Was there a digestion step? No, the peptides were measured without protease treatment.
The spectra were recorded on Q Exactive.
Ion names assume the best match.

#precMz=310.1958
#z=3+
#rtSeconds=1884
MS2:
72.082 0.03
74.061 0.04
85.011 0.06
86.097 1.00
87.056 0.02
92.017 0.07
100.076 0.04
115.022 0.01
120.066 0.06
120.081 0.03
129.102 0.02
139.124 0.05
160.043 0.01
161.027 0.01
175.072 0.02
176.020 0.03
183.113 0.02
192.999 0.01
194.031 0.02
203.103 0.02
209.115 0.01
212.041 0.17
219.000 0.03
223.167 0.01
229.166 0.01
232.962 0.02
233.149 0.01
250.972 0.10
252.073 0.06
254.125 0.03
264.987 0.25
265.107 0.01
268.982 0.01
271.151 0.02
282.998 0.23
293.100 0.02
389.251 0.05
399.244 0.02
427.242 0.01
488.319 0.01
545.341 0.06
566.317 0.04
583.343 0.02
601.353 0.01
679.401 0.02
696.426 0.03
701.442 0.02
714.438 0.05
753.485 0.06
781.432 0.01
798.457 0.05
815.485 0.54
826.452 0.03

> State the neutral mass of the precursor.
By the relation M = (m/z − 1.00728) × 3, M is 927.566 Da.

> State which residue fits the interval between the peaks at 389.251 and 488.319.
Peak-to-peak difference 99.068; matches valine (V), residue mass 99.068.

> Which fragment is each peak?
* 86.097 = imm. L/I
* 815.485 = y(7)
* 545.341 = y(5)
* 120.066 = y(1)
* 798.457 = y(7)-NH3
* 389.251 = y(3)
* 74.061 = imm. T
* 696.426 = b(6)
* 72.082 = imm. V
* 271.151 = int(NR)
* 679.401 = b(6)-NH3
* 701.442 = y(6)
* 399.244 = y(7)-H2O++
* 87.056 = imm. N
* 427.242 = int(NRGV)
* 233.149 = y(2)
* 488.319 = y(4)

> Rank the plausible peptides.
LNRGVRLT (99%)

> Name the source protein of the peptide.
ATP synthase subunit alpha (GEV33_002943, A0A8J6LEG5), residues 293 to 300.

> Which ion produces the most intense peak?
m/z 86.097 is assigned as imm. L/I, that is, the immonium ion of leucine or isoleucine.